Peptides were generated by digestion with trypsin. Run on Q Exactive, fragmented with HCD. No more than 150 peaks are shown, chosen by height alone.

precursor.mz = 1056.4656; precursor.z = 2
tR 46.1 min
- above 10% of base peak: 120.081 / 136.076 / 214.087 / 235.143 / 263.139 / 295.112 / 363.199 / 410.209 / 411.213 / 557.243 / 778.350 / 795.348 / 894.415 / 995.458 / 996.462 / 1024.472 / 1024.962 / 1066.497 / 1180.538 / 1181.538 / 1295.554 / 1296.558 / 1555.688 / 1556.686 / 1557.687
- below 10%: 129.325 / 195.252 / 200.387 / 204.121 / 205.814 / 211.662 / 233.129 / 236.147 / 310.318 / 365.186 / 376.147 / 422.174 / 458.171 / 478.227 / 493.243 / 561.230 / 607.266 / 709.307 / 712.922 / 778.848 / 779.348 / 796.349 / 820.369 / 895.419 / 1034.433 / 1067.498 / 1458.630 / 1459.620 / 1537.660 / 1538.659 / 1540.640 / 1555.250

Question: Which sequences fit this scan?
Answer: YVFM(+15.99)PYDNATVSTEDTSR
Conf.: 99%

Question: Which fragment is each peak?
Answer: 1555.69 -> y14; 1556.69 -> y14 13C; 263.14 -> b2; 410.21 -> b3; 795.35 -> y7; 295.11 -> FM(+15.99) internal; 1180.54 -> y11; 1557.69 -> y14 13C2; 235.14 -> a2; 995.46 -> y9; 1295.55 -> y12; 363.20 -> y3; 778.35 -> y14++; 1024.47 -> prec-CH4SO++; 894.42 -> y8; 120.08 -> imm. F; 1181.54 -> y11 13C; 1296.56 -> y12 13C; 1066.50 -> y10; 411.21 -> b3 13C; 996.46 -> y9 13C; 136.08 -> imm. Y; 557.24 -> b4; 778.85 -> y14++ 13C; 796.35 -> y7 13C; 1067.50 -> y10 13C; 1458.63 -> y13; 1538.66 -> y14-NH3; 478.23 -> y4; 1537.66 -> y14-H2O; 895.42 -> y8 13C; 493.24 -> b4-CH4SO; 607.27 -> y5; 779.35 -> y14++ 13C2; 236.15 -> a2 13C; 561.23 -> PYDNA internal

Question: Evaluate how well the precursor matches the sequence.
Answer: The calculated m/z is 1056.4650, so the error is +0.6 ppm.

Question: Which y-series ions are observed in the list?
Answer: y3, y4, y5, y7, y8, y9, y10, y11, y12, y13 and y14.

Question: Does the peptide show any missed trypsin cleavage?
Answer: Missed cleavages: none.